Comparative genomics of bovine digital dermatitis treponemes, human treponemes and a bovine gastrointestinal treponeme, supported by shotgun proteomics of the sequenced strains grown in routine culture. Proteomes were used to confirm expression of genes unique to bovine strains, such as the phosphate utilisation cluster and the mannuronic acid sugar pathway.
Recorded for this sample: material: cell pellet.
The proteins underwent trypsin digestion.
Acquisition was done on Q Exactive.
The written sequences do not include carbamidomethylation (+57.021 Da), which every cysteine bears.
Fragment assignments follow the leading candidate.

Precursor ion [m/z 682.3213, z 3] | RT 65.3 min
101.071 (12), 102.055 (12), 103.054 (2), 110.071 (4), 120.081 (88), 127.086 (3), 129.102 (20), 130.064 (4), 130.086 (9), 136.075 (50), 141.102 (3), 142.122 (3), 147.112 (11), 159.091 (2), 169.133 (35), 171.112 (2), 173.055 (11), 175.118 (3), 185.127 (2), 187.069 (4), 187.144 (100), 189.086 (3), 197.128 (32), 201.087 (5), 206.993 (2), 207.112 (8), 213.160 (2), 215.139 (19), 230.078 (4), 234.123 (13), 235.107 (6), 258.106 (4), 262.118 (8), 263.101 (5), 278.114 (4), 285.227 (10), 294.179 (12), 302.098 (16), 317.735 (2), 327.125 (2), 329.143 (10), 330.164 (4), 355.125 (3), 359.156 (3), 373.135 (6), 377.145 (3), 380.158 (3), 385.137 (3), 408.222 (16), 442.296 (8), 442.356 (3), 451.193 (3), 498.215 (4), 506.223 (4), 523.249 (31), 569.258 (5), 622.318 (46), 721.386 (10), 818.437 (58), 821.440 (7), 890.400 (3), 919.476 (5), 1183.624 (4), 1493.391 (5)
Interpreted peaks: 147.112 is y1; 294.179 is y2; 408.222 is y3; 523.249 is y4; 622.318 is y5; 721.386 is y6; 818.437 is y7; 919.476 is y8; 215.139 is b2; 330.164 is b3; 129.102 is y1-18; 130.086 is y1-17; 506.223 is y4-17; 197.128 is b2-18; 498.215 is b5-18; 569.258 is b6-18; 187.144 is a2; 173.055 is int. DG; 187.069 is int. GE; 201.087 is int. EA; 207.112 is int. AY-28; 230.078 is int. DN; 234.123 is int. NF-28; 235.107 is int. AY; 258.106 is int. GEA; 262.118 is int. NF; 263.101 is int. FD; 278.114 is int. YN; 302.098 is int. DGE; 329.143 is int. VDN; 373.135 is int. DGEA; 377.145 is int. NFD; 102.055 is imm(E); 120.081 is imm(F); 136.075 is imm(Y)
Peptide: TLDGEAYNFDTPVVDNFK (firm)
Monoisotopic mass: 2043.9426 Da; Precursor mass error: -0.2 ppm; Bond coverage: 10 of 17; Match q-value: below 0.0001; Measured neutral mass: 2043.942 Da